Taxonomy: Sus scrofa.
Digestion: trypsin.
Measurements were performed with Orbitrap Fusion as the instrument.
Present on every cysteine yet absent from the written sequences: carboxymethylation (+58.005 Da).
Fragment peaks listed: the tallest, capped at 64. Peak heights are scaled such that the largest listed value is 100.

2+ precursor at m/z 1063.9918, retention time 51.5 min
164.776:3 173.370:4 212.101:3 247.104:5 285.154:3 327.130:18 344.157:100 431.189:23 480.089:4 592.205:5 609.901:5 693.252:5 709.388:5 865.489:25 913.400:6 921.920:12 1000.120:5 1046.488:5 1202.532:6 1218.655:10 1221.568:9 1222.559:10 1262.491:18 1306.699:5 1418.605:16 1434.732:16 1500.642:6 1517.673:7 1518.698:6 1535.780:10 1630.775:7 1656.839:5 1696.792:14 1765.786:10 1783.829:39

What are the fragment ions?
247.104 [y3 +GGN], 344.157 [y4 +P], 431.189 [y5 +S], 592.205 [y6 +C], 693.252 [y7 +T], 1262.491 [y12], 1418.605 [y13 +R], 1517.673 [y14 +V], 921.920 [y17^2+ +PDI], 285.154 [b3 +GLN], 709.388 [b7], 865.489 [b8 +R], 1218.655 [b11 +PQQ], 1434.732 [b13 +SE], 1535.780 [b14 +T], 1696.792 [b15 +C], 1783.829 [b16 +S], 327.130 [y4-NH3], 1500.642 [y14-NH3], 913.400 [y17-NH3^2+], 212.101 [int NP]

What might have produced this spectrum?
1. GLNPDIVRPQQSETCSPGGN [firm, 99%]

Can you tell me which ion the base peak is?
Ion: y4. m/z: 344.157. Corresponds to the last 4 residues (PGGN), charge 1+.